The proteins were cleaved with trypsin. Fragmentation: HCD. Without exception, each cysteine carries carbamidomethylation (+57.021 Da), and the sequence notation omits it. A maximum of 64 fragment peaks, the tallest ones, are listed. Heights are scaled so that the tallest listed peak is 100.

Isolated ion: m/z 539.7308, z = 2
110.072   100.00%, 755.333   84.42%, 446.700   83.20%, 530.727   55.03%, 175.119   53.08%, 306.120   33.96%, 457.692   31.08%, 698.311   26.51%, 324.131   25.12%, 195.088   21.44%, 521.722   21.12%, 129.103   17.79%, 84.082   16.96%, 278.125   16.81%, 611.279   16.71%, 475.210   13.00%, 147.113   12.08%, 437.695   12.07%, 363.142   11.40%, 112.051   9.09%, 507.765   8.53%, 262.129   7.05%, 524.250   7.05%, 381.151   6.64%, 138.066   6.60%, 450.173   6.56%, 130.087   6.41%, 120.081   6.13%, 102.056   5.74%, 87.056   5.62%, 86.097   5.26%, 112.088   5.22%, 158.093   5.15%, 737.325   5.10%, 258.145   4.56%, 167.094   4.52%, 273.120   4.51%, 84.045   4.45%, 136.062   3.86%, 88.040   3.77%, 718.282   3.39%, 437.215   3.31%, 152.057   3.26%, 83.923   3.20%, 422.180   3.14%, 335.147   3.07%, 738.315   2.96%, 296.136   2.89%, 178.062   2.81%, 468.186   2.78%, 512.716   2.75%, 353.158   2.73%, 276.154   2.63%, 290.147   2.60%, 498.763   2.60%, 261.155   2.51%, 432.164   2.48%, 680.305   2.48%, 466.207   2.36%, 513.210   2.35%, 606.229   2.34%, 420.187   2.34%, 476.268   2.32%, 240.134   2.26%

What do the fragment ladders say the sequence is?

The 2+ precursor ion, m/z 539.7308, has neutral mass 1077.447 Da.

y series, reading in from the C-terminus, initial value water plus a proton (19.018):
y1 175.119: +156.101 = R
y2 290.147: +115.028 = D
y3 437.215: +147.068 = F
y4 524.250: +87.035 = S
y5 611.279: +87.029 = S
y6 698.311: +87.032 = S
y7 755.333: +57.022 = G
Gap between the last y ion and the whole peptide (MH+): 323.12 = possibly H + W

b ions in order from the N-terminus, measured from a proton (1.007):
b? 324.131: +323.124 = possibly H + W
b? 381.151: +57.020 = G
b? 468.186: +87.035 = S

Sequence with mass gaps: [323.124]GSSSFDR.

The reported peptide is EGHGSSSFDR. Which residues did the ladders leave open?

323.124: EGH, 323.123 by calculation
Total: 1077.448 Da calculated, 1077.447 Da from the precursor.

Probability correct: 99%
Explained peaks: 84.045: imm(E-H2O), 88.040: imm(D), 102.056: a1+, 110.072: imm(H), 112.088: imm(R-NH3), 120.081: imm(F), 158.093: y1-NH3+, 167.094: GH-CO internal, 175.119: y1+, 195.088: GH internal, 273.120: y2-NH3+, 290.147: y2+, 296.136: a3+, 306.120: b3-H2O+, 324.131: b3+, 353.158: a4+, 363.142: b4-H2O+, 381.151: b4+, 420.187: y3-NH3+, 437.215: y3+, 437.695: y8-H2O++, 446.700: y8++, 450.173: b5-H2O+, 466.207: y9-H2O++, 468.186: b5+, 475.210: y9++, 524.250: y4+, 530.727: p-H2O++, 611.279: y5+, 680.305: y6-H2O+, 698.311: y6+, 737.325: y7-H2O+, 755.333: y7+